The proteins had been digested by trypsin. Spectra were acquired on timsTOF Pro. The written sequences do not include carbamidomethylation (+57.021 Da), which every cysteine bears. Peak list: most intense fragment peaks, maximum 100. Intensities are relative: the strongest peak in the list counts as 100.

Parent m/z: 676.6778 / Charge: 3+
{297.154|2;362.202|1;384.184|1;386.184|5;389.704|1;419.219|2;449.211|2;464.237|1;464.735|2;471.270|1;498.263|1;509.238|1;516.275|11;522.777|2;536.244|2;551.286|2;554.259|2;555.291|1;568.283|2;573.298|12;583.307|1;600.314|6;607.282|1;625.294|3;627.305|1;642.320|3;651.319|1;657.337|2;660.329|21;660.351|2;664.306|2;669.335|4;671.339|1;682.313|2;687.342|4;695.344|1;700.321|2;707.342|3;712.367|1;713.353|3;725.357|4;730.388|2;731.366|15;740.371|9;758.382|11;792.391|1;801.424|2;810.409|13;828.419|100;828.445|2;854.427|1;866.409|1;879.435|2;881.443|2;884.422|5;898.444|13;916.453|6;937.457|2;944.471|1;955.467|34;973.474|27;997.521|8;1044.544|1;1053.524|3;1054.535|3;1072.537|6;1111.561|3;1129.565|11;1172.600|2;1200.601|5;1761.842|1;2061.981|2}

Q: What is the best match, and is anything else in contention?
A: TFHLTSAASGVGAPASGPGSAGK - 0.99

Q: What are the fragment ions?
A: 362.202 is y4 | 419.219 is y5 | 516.275 is y6 | 573.298 is y7 | 660.329 is y8 | 731.366 is y9 | 828.419 is y10 | 671.339 is y17++ | 386.184 is b3 | 600.314 is b5 | 687.342 is b6 | 758.382 is b7 | 916.453 is b9 | 973.474 is b10 | 1072.537 is b11 | 1129.565 is b12 | 1200.601 is b13 | 498.263 is y6-H2O | 555.291 is y7-H2O | 642.320 is y8-H2O | 713.353 is y9-H2O | 810.409 is y10-H2O | 881.443 is y11-H2O | 627.305 is y16-NH3++ | 669.335 is b6-H2O | 740.371 is b7-H2O | 898.444 is b9-H2O | 955.467 is b10-H2O | 1054.535 is b11-H2O | 1111.561 is b12-H2O | 730.388 is a7 | 1044.544 is a11 | 1172.600 is a13 | 297.154 is int(GAPA)

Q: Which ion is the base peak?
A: At m/z 828.419: y10, corresponding to the last 10 residues (PASGPGSAGK), charge 1+.